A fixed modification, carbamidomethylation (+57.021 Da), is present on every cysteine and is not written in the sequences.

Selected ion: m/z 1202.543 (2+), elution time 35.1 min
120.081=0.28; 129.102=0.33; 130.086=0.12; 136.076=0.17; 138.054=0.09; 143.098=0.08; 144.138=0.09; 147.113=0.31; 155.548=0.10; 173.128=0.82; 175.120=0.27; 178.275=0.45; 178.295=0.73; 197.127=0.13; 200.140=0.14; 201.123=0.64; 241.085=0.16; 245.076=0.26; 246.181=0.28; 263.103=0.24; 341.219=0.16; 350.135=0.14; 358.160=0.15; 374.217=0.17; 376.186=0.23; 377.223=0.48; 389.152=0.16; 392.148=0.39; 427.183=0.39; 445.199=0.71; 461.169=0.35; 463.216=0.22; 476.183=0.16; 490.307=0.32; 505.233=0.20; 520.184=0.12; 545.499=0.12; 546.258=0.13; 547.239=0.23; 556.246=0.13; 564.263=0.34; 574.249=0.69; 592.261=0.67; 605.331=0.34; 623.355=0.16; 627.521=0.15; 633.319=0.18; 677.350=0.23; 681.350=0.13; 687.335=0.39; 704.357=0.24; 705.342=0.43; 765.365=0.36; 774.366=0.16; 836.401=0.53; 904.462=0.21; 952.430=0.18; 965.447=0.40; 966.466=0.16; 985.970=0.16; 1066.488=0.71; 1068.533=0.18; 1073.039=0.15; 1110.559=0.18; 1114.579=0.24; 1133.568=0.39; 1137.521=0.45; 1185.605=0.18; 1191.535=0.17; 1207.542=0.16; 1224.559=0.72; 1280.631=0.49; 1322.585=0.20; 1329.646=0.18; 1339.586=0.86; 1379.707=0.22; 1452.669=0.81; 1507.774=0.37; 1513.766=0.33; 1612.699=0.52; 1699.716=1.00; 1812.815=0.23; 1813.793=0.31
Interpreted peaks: 120.081 = immonium F, 129.102 = y1-18, 130.086 = y1-17, 147.113 = y1, 173.128 = a2, 201.123 = b2, 245.076 = int(ED), 246.181 = y2, 263.103 = int(DF), 358.160 = int(IED), 376.186 = int(DFL), 377.223 = y3, 389.152 = int(CLD), 427.183 = b4-18, 445.199 = b4, 463.216 = int(DFLS), 476.183 = int(SCLD), 490.307 = y4, 564.263 = a5, 574.249 = b5-18, 592.261 = b5, 605.331 = y5, 677.350 = a6, 687.335 = b6-18, 705.342 = b6, 765.365 = y6, 774.366 = b7-18, 836.401 = y7, 965.447 = y8, 1066.488 = y9, 1137.521 = y10, 1207.542 = y11-17, 1224.559 = y11, 1339.586 = y12, 1452.669 = y13, 1612.699 = y14, 1699.716 = y15, 1812.815 = y16
Interpretation: SIEDFLSCLDSATEACDIMVK
How sure: 99%
Mods: only the fixed ones
Chemical formula: C100H162N24O38S3
Theoretical neutral mass: 2403.0644 Da
Bond coverage: 18 of 20
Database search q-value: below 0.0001
Protein's organism: Mus musculus
Precursor neutral mass: 2403.071 Da
Residues whose order the peaks leave open: S1-I2, E3-D4

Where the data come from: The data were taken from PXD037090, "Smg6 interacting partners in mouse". The sample material stems from Mus musculus. Sample details: material: chromatoid body from testis; genotype: control (Smg6 floxed, Ngn3-Cre negative); extract: DDX4 immunoprecipitation (chromatoid body isolation). Digestion of the proteins employed trypsin. Fragmentation by HCD; spectra measured on LTQ Orbitrap Elite.